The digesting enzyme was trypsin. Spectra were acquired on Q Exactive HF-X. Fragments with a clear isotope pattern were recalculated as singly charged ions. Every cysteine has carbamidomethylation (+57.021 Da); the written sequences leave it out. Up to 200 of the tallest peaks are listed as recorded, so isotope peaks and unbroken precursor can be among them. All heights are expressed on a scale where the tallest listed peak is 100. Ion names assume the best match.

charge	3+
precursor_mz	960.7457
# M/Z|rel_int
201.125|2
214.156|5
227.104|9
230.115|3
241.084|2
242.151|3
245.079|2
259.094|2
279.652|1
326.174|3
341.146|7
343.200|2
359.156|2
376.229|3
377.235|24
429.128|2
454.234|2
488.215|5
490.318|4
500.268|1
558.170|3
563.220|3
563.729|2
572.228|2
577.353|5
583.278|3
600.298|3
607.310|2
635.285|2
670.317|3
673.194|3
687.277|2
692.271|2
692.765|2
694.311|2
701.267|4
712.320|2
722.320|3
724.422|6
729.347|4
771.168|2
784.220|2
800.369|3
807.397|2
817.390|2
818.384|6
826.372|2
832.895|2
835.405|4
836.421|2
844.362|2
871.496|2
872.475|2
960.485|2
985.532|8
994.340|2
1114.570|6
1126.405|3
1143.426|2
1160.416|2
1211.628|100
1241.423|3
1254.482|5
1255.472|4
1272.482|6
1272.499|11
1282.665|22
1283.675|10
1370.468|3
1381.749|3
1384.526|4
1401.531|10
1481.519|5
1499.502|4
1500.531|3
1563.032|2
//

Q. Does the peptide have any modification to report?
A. Yes; phosphorylation on S9 and a SILAC label on K24.

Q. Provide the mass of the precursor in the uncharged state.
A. From (m/z − 1.00728) × 3 we get 2879.215 Da.

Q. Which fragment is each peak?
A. 201.13: internal-SL | 214.16: a2 | 227.10: internal-PE | 230.12: internal-TQ | 241.08: internal-EE-H2O | 242.15: b2 | 245.08: internal-ED | 259.09: internal-EE | 326.17: b3-NH3 | 341.15: internal-PEN | 343.20: b3 | 359.16: internal-TQE | 377.24: y3 | 454.23: b4-NH3 | 488.22: internal-PENF | 490.32: y4 | 577.35: y5 | 583.28: b5-NH3 | 600.30: b5 | 635.29: internal-PENFF | 712.32: b6-NH3 | 722.32: internal-PENFFS | 724.42: y6 | 729.35: b6 | 826.37: b7-H2O | 844.36: b7 | 871.50: y7 | 985.53: y8 | 1114.57: y9 | 1126.41: b9 | 1143.43: b10-H3PO4 | 1211.63: y10 | 1241.42: b10 | 1272.48: b11-H3PO4 | 1282.67: y11 | 1283.68: y11 isotope | 1370.47: b11 | 1381.75: y12 | 1401.53: b12-H3PO4 | 1481.52: b12-H2O | 1499.50: b12

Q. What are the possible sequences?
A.
- QITQEEDDS[Phospho]DEEVAPENFFSLPEK[Label:2H(4)] (0.99)

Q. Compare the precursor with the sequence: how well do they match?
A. The theoretical value, m/z 960.7477, yields a relative error of -2.1 ppm.

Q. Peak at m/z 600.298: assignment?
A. The ion observed at m/z 600.298 is b5. It represents the first 5 residues (QITQE), charge 1+.

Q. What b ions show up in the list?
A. b2, b3, b5, b6, b7, b9, b10, b11 and b12.

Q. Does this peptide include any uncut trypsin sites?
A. None present.